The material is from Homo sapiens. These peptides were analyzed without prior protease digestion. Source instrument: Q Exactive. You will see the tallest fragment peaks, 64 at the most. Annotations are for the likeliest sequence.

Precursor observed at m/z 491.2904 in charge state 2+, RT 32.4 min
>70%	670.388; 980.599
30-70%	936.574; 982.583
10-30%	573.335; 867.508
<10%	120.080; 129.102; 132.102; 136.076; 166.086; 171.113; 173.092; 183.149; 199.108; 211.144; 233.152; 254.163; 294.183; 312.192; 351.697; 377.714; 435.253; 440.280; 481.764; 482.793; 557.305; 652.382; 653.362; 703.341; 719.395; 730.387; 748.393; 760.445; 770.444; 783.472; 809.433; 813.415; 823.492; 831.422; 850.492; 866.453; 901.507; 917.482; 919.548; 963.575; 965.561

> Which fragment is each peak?
m/z 132.10: y1
m/z 233.15: y2
m/z 573.34: y5
m/z 670.39: y6
m/z 783.47: y7
m/z 199.11: b2
m/z 312.19: b3
m/z 652.38: y6-H2O
m/z 653.36: y6-NH3
m/z 294.18: b3-H2O
m/z 171.11: a2

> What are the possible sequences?
TPIPPSRTL
Confidence: 99%

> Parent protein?
Negative elongation factor A (NELFA, Q9H3P2), residues 239 to 247.

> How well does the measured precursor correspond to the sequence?
Theoretical m/z = 491.2900, thus error = +0.8 ppm.

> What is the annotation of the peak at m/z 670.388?
mz=670.388; ion=y6; description=the last 6 residues (PPSRTL), charge 1+